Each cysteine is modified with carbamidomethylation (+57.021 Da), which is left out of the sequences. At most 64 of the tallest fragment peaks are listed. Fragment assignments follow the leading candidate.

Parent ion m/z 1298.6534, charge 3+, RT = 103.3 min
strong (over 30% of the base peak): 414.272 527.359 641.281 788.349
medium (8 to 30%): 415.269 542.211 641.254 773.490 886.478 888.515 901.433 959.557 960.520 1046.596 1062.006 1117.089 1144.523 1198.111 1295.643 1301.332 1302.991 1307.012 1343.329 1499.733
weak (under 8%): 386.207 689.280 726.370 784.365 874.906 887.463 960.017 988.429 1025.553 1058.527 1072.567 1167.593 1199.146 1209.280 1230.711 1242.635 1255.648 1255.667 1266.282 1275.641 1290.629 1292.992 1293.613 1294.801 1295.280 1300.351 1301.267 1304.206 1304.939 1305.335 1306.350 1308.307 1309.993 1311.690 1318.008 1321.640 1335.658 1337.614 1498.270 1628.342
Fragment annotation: y4 414.272, y5 527.359, b5 542.211, b6 641.281, y7 773.490, b7 788.349, y17²⁺ 886.478, y8 888.515, b8 901.433, y9 959.557, y18²⁺ 960.017, y18²⁺ isotope 960.520, y10 1046.596, b10 1144.523, y22²⁺ 1198.111, y12 1230.711, p-NH3³⁺ 1292.992, b13 1499.733
Likeliest peptide: DDDPVVFLENELIYGQQFPISDEALSADFVLPIGK
Confidence: highly likely
PTMs: none; Calculated mass: 3892.9299 Da; Precursor error: +2.2 ppm; Matched intensity: 58%; Precursor neutral mass: 3892.938 Da

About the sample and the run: The analysed material came from Adineta vaga. Proteolysis: trypsin. Instrument = timsTOF Pro.